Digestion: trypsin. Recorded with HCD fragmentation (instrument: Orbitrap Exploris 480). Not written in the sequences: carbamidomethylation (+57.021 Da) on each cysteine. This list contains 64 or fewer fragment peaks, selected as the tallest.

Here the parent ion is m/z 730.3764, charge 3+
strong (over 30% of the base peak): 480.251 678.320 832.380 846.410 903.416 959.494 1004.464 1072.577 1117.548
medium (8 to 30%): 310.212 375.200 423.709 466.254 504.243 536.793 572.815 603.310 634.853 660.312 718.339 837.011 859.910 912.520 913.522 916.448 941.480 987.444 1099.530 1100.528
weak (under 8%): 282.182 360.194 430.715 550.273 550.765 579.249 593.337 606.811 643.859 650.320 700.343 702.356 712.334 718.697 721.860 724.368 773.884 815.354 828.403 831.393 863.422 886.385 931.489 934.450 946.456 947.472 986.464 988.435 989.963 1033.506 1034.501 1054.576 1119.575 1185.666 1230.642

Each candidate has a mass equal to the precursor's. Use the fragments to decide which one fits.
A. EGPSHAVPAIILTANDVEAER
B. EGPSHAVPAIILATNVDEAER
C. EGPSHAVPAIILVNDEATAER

A; EGPSHAVPAIILTANDVEAER.

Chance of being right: 99%
What each peak is:
- int(PAI), 282.182
- y_3, 375.200
- b_9++, 423.709
- b_10++, 480.251
- y_4, 504.243
- b_11++, 536.793
- y_10-H2O++, 550.273
- y_10-NH3++, 550.765
- b_6, 579.249
- b_12++, 593.337
- y_5, 603.310
- y_11-H2O++, 606.811
- b_13-H2O++, 634.853
- b_13++, 643.859
- b_7-H2O, 660.312
- b_7, 678.320
- y_6, 718.339
- parent-H2O+++, 724.368
- y_7-NH3, 815.354
- b_9-H2O, 828.403
- y_7, 832.380
- b_9, 846.410
- y_8-NH3, 886.385
- y_8, 903.416
- b_10-H2O, 941.480
- b_10, 959.494
- y_9-NH3, 987.444
- y_9, 1004.464
- b_11-H2O, 1054.576
- b_11, 1072.577
- y_10-H2O, 1099.530
- y_10-NH3, 1100.528
- y_10, 1117.548
- b_12, 1185.666
- y_11, 1230.642